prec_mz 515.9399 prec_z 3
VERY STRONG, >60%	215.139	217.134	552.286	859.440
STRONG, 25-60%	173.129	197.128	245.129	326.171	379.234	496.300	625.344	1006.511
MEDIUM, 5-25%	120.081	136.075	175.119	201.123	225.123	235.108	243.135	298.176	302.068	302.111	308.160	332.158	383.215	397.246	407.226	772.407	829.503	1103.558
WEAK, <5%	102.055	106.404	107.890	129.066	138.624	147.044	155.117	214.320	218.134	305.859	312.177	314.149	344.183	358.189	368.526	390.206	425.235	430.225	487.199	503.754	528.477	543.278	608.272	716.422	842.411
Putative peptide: ELTVPFSFEIAHR
Confidence: almost certain
Could also be: -
PTMs: none
Molecular formula: C72H108N18O20
Theoretical neutral mass: 1544.7987 Da
Error: -0.6 ppm
Matched intensity: 82%
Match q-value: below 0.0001
Protein match: Short-chain dehydrogenase (BSQ49_07770, A0A3Q8CA16)
Observed mass: 1544.798 Da
Order not shown by the fragments: E1-L2
Annotated peaks: y1 at 175.119; y2 at 312.177; y3 at 383.215; y4 at 496.300; y5 at 625.344; y6 at 772.407; y7 at 859.440; y7(2+) at 430.225; y8 at 1006.511; y8(2+) at 503.754; y9 at 1103.558; y9(2+) at 552.286; b2 at 243.135; b3 at 344.183; y7-NH3 at 842.411; y9-H2O(2+) at 543.278; b2-H2O at 225.123; b3-H2O at 326.171; b4-H2O at 425.235; a1 at 102.055; a2 at 215.139; internal-TV-CO at 173.129; internal-VP at 197.128; internal-TV at 201.123; internal-PF-CO at 217.134; internal-FS at 235.108; internal-PF at 245.129; internal-TVP at 298.176; internal-PFS-H2O at 314.149; internal-PFS at 332.158; internal-PFSFE at 608.272; F immonium at 120.081; internal-PF-CO isotope at 218.134

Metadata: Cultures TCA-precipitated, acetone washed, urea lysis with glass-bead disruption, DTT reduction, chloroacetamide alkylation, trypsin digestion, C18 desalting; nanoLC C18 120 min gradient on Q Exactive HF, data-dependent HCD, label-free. Recorded for this sample: organism: Liquorilactobacillus hordei; strain: TMW 1.1822; material: whole culture cells; treatment: none (single culture); time: 10 hour; medium: water kefir medium. For digestion, trypsin was used. Spectra were acquired by HCD fragmentation; the instrument was Q Exactive HF.